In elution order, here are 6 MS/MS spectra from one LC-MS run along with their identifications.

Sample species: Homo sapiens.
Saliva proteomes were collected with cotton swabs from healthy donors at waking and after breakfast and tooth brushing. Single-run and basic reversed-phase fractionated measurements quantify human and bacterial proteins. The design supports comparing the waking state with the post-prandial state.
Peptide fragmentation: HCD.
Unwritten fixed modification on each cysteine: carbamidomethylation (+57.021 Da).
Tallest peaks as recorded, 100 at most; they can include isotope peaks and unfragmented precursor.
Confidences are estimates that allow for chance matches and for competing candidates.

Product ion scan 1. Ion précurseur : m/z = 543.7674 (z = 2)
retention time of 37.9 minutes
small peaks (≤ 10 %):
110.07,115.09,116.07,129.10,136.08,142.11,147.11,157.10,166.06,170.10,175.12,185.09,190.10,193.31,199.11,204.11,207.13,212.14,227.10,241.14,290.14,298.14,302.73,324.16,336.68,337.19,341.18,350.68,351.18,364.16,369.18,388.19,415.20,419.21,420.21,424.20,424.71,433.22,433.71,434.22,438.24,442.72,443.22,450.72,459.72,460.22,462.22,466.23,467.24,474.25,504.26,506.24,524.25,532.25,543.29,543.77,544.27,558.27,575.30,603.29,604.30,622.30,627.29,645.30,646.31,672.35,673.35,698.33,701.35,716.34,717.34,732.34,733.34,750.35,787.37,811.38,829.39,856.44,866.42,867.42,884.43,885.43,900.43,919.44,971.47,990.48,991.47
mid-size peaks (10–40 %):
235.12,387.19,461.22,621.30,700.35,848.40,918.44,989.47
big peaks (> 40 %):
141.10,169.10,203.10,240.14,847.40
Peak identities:
  203.10 y2+ +PS
  290.14 y3+ +S
  387.19 y4+ +P
  524.25 y5+ +H
  621.30 y6+ +P
  750.35 y7+ +E
  847.40 y8+ +P
  424.20 y8++
  918.44 y9+ +A
  459.72 y9++
  989.47 y10+ +A
  169.10 b2+ +PA
  240.14 b3+ +A
  337.19 b4+ +P
  466.23 b5+ +E
  700.35 b7+ +PH
  350.68 b7++
  884.43 b9+ +PS
  442.72 b9++
  185.09 y2-H2O+
  369.18 y4-H2O+
  506.24 y5-H2O+
  603.29 y6-H2O+
  732.34 y7-H2O+
  829.39 y8-H2O+
  415.20 y8-H2O++
  900.43 y9-H2O+
  450.72 y9-H2O++
  971.47 y10-H2O+
  866.42 b9-H2O+
  433.71 b9-H2O++
  141.10 a2+
  212.14 a3+
  438.24 a5+
  672.35 a7+
  856.44 a9+
  543.77 parent++
  199.11 PE-CO internal
  207.13 PH-CO internal
  227.10 PE internal
  235.12 PH internal
  298.14 APE internal
  324.16 PEP internal
  364.16 EPH internal
  419.21 PHPS internal
  461.22 PEPH internal
  558.27 PEPHP internal
  645.30 PEPHPS internal
  110.07 imm. H
  142.11 a2+ iso1
  170.10 b2+ iso1
  204.11 y2+ iso1
  241.14 b3+ iso1
  351.18 b7++ iso1
  388.19 y4+ iso1
  420.21 PHPS internal iso1
  424.71 y8++ iso1
  434.22 b9-H2O++ iso1
  460.22 y9++ iso1
  462.22 PEPH internal iso1
  467.24 b5+ iso1
  544.27 parent++ iso1
  604.30 y6-H2O+ iso1
  622.30 y6+ iso1
  646.31 PEPHPS internal iso1
  673.35 a7+ iso1
  701.35 b7+ iso1
  733.34 y7-H2O+ iso1
  848.40 y8+ iso1
  867.42 b9-H2O+ iso1
  885.43 b9+ iso1
  919.44 y9+ iso1
  990.48 y10+ iso1
Suggested sequence: PAAPEPHPSPS (99%)
Theoretical neutral mass: 1085.5142 Da
Explained intensity: 92%
From protein: Proline-rich protein 27 (PRR27, Q6MZM9)
Position in protein: 203-213
Order taken from the database: P10-S11

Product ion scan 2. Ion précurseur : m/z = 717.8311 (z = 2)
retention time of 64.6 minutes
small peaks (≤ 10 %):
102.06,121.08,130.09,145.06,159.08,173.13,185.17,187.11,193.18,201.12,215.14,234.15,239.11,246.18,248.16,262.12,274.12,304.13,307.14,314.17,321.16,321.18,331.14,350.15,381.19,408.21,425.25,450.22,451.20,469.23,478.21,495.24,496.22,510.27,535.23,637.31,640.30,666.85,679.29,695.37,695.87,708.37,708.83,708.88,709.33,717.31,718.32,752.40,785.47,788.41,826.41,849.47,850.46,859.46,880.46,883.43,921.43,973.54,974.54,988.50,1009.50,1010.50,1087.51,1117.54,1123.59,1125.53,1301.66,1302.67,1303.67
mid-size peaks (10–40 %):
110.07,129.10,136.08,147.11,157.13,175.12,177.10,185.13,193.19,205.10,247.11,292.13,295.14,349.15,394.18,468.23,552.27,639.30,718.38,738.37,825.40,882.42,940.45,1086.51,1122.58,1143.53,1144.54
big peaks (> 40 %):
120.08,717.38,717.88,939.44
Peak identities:
  147.11 y1+ +K
  234.15 y2+ +S
  321.18 y3+ +S
  408.21 y4+ +S
  495.24 y5+ +S
  552.27 y6+ +G
  639.30 y7+ +S
  738.37 y8+ +V
  825.40 y9+ +S
  882.42 y10+ +G
  939.44 y11+ +G
  1086.51 y12+ +F
  1143.53 y13+ +G
  145.06 b2+ +SG
  292.13 b3+ +F
  349.15 b4+ +G
  496.22 b5+ +F
  129.10 y1-H2O+
  130.09 y1-NH3+
  921.43 y11-H2O+
  1125.53 y13-H2O+
  274.12 b3-H2O+
  331.14 b4-H2O+
  478.21 b5-H2O+
  535.23 b6-H2O+
  679.29 b8-H2O+
  321.16 a4+
  468.23 a5+
  708.83 parent-H2O++
  177.10 GF-CO internal
  187.11 SV internal
  205.10 GF internal
  262.12 GFG internal
  120.08 imm. F
  121.08 imm. F iso1
  350.15 b4+ iso1
  469.23 a5+ iso1
  640.30 y7+ iso1
  709.33 parent-H2O++ iso1
  826.41 y9+ iso1
  883.43 y10+ iso1
  940.45 y11+ iso1
  1087.51 y12+ iso1
  1144.54 y13+ iso1
Suggested sequence: SGFGFGGSVSGSSSSK (99%)
Theoretical neutral mass: 1433.6423 Da
Explained intensity: 55%
From protein: Keratin, type II cytoskeletal 4 (KRT4, P19013)
Position in protein: 494-509
Order taken from the database: S1-G2

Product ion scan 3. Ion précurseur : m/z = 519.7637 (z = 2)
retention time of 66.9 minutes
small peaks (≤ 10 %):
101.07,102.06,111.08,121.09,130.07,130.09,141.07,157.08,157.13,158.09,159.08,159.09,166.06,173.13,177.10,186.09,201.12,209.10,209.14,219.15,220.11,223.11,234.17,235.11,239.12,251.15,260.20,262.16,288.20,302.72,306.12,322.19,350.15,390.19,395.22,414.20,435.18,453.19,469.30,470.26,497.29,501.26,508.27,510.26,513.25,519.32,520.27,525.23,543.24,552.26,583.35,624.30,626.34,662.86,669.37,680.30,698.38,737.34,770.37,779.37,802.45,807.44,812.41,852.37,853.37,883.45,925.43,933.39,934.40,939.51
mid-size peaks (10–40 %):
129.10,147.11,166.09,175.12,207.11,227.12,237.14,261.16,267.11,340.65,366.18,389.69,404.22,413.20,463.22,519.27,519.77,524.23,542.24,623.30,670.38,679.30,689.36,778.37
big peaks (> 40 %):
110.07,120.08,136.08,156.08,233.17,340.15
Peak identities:
  156.08 y1+ +H
  227.12 y2+ +A
  413.20 y3+ +W
  542.24 y4+ +E
  679.30 y5+ +H
  340.15 y5++
  778.37 y6+ +V
  389.69 y6++
  925.43 y7+ +F
  463.22 y7++
  261.16 b2+ +LF
  497.29 b4+ +VH
  626.34 b5+ +E
  812.41 b6+ +W
  883.45 b7+ +A
  209.10 y2-H2O+
  524.23 y4-H2O+
  233.17 a2+
  469.30 a4+
  519.77 parent++
  209.14 VH-CO internal
  237.14 VH internal
  239.12 HE-CO internal
  267.11 HE internal
  366.18 VHE internal
  435.18 HEW-H2O internal
  453.19 HEW internal
  513.25 FVHE internal
  552.26 VHEW internal
  102.06 imm. E
  110.07 imm. H
  120.08 imm. F
  159.09 imm. W
  111.08 imm. H iso1
  121.09 imm. F iso1
  157.08 y1+ iso1
  234.17 a2+ iso1
  262.16 b2+ iso1
  340.65 y5++ iso1
  390.19 y6++ iso1
  414.20 y3+ iso1
  525.23 y4-H2O+ iso1
  543.24 y4+ iso1
  680.30 y5+ iso1
  779.37 y6+ iso1
Suggested sequence: LFVHEWAH (99%)
Theoretical neutral mass: 1037.5083 Da
Explained intensity: 64%
From protein: Calcium-activated chloride channel regulator 4 (CLCA4, Q14CN2)
Position in protein: 152-159
Order taken from the database: none

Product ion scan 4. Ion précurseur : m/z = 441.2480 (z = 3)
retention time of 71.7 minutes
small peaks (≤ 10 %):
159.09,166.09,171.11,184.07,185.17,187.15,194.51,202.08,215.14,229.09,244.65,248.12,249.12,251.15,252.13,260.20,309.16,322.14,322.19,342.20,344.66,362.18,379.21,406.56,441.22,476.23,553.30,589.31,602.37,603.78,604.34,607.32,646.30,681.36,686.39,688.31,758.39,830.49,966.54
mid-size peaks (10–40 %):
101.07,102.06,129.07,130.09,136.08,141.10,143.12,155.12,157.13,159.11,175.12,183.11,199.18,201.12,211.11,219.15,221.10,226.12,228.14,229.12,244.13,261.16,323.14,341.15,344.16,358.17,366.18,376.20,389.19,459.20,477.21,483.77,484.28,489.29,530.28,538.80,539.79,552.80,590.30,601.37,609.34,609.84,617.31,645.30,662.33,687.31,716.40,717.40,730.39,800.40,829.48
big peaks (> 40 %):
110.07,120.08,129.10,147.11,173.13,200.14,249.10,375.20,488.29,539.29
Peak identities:
  147.11 y1+ +K
  261.16 y2+ +N
  375.20 y3+ +N
  488.29 y4+ +L
  244.65 y4++
  601.37 y5+ +L
  716.40 y6+ +D
  829.48 y7+ +L
  966.54 y8+ +H
  483.77 y8++
  604.34 y10++ +LQ
  228.14 b2+ +NL
  129.10 y1-H2O+
  130.09 y1-NH3+
  244.13 y2-NH3+
  358.17 y3-NH3+
  538.80 y9-H2O++
  539.29 y9-NH3++
  211.11 b2-NH3+
  476.23 b4-NH3+
  589.31 b5-NH3+
  200.14 a2+
  201.12 LD-CO internal
  229.09 NN internal
  229.12 LD internal
  251.15 HL internal
  342.20 LDL internal
  366.18 HLD internal
  379.21 LQH internal
  101.07 imm. Q
  110.07 imm. H
  376.20 y3+ iso1
  484.28 y8++ iso1
  489.29 y4+ iso1
  539.79 y9-NH3++ iso1
  602.37 y5+ iso1
  717.40 y6+ iso1
  830.49 y7+ iso1
Suggested sequence: NLQHLDLLNNK (99%)
Theoretical neutral mass: 1320.7150 Da
Explained intensity: 53%
From protein: Leucine-rich repeat-containing protein 59 (LRRC59, Q96AG4)
Position in protein: 86-96
Order taken from the database: none

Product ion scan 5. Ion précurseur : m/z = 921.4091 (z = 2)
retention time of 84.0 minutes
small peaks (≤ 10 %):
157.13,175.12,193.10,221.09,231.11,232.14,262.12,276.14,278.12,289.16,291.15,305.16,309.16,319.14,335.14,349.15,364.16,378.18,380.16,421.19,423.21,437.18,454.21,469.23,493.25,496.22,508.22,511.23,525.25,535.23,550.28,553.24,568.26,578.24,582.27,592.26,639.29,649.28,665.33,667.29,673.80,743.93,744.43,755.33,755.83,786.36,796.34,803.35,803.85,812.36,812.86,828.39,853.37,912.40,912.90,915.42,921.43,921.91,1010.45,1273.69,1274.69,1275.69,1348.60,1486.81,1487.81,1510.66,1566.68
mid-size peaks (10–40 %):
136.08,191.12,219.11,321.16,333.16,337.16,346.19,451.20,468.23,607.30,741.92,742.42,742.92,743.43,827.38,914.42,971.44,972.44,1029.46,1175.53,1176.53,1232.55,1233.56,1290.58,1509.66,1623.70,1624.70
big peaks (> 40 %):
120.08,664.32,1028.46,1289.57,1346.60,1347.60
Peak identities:
  175.12 y1+ +R
  232.14 y2+ +G
  289.16 y3+ +G
  346.19 y4+ +G
  493.25 y5+ +F
  550.28 y6+ +G
  607.30 y7+ +G
  664.32 y8+ +G
  827.38 y9+ +Y
  914.42 y10+ +S
  971.44 y11+ +G
  1028.46 y12+ +G
  1175.53 y13+ +F
  1232.55 y14+ +G
  1289.57 y15+ +G
  1346.60 y16+ +G
  673.80 y16++
  1509.66 y17+ +Y
  755.33 y17++
  1566.68 y18+ +G
  1623.70 y19+ +G
  812.36 y19++
  219.11 b2+ +FA
  276.14 b3+ +G
  333.16 b4+ +G
  496.22 b5+ +Y
  553.24 b6+ +G
  667.29 b8+ +GG
  1010.45 y12-H2O+
  803.35 y19-H2O++
  535.23 b6-H2O+
  592.26 b7-H2O+
  649.28 b8-H2O+
  796.34 b9-H2O+
  853.37 b10-H2O+
  191.12 a2+
  305.16 a4+
  468.23 a5+
  525.25 a6+
  639.29 a8+
  912.40 parent-H2O++
  193.10 GY-CO internal
  221.09 GY internal
  262.12 GGF internal
  278.12 GGY internal
  319.14 GGGF internal
  335.14 GGYG internal
  349.15 AGGY internal
  120.08 imm. F
  136.08 imm. Y
  469.23 a5+ iso1
  665.33 y8+ iso1
  755.83 y17++ iso1
  803.85 y19-H2O++ iso1
  812.86 y19++ iso1
  828.39 y9+ iso1
  912.90 parent-H2O++ iso1
  915.42 y10+ iso1
  972.44 y11+ iso1
  1029.46 y12+ iso1
  1176.53 y13+ iso1
  1233.56 y14+ iso1
  1290.58 y15+ iso1
  1347.60 y16+ iso1
  1348.60 y16+ iso2
  1510.66 y17+ iso1
  1624.70 y19+ iso1
Suggested sequence: FAGGYGGGFGGSYGGGFGGGR (99%)
Theoretical neutral mass: 1840.7917 Da
Explained intensity: 83%
From protein: Keratin, type II cytoskeletal 2 oral (KRT76, Q01546)
Position in protein: 90-110
Order taken from the database: F1-A2

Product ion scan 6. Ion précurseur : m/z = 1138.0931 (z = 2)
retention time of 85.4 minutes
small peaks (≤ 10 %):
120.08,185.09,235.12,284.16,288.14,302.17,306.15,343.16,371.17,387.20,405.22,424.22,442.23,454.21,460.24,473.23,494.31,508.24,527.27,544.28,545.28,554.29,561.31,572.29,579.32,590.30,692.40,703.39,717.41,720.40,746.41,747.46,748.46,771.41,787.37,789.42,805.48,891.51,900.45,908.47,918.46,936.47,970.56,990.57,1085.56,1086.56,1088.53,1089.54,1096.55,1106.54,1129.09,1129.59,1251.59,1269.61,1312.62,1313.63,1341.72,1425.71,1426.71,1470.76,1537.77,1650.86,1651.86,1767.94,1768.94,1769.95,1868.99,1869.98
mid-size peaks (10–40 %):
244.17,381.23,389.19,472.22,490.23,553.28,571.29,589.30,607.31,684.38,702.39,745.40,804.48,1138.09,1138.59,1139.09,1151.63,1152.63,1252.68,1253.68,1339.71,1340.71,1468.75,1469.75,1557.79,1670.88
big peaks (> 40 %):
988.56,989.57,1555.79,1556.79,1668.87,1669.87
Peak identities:
  244.17 y2+ +PK
  381.23 y3+ +H
  494.31 y4+ +L
  747.46 y7+ +PGV
  804.48 y8+ +G
  891.51 y9+ +S
  988.56 y10+ +P
  1151.63 y11+ +Y
  1252.68 y12+ +T
  1339.71 y13+ +S
  1468.75 y14+ +E
  1555.79 y15+ +S
  1668.87 y16+ +I
  1767.94 y17+ +V
  1868.99 y18+ +T
  306.15 b3+ +FGT
  508.24 b5+ +TT
  607.31 b6+ +V
  720.40 b7+ +I
  936.47 b9+ +SE
  970.56 y10-H2O+
  1537.77 y15-H2O+
  1650.86 y16-H2O+
  288.14 b3-H2O+
  389.19 b4-H2O+
  490.23 b5-H2O+
  589.30 b6-H2O+
  702.39 b7-H2O+
  789.42 b8-H2O+
  918.46 b9-H2O+
  1106.54 b11-H2O+
  1269.61 b12-H2O+
  579.32 a6+
  692.40 a7+
  1129.09 parent-H2O++
  1138.09 parent++
  185.09 PS internal
  235.12 HP internal
  284.16 TTV-H2O internal
  302.17 TTV internal
  120.08 imm. F
  590.30 b6-H2O+ iso1
  703.39 b7-H2O+ iso1
  748.46 y7+ iso1
  805.48 y8+ iso1
  989.57 y10+ iso1
  990.57 y10+ iso2
  1129.59 parent-H2O++ iso1
  1138.59 parent++ iso1
  1139.09 parent++ iso2
  1152.63 y11+ iso1
  1253.68 y12+ iso1
  1340.71 y13+ iso1
  1341.72 y13+ iso2
  1469.75 y14+ iso1
  1470.76 y14+ iso2
  1556.79 y15+ iso1
  1557.79 y15+ iso2
  1651.86 y16-H2O+ iso1
  1669.87 y16+ iso1
  1670.88 y16+ iso2
  1768.94 y17+ iso1
  1769.95 y17+ iso2
  1869.98 y18+ iso1
Suggested sequence: FGTTTVISESTYPSGPGVLHPK (99%)
Theoretical neutral mass: 2274.1532 Da
Explained intensity: 80%
From protein: Desmoglein-1 (DSG1, Q02413)
Position in protein: 803-824
Order taken from the database: F1-T3, P16-V18, P21-K22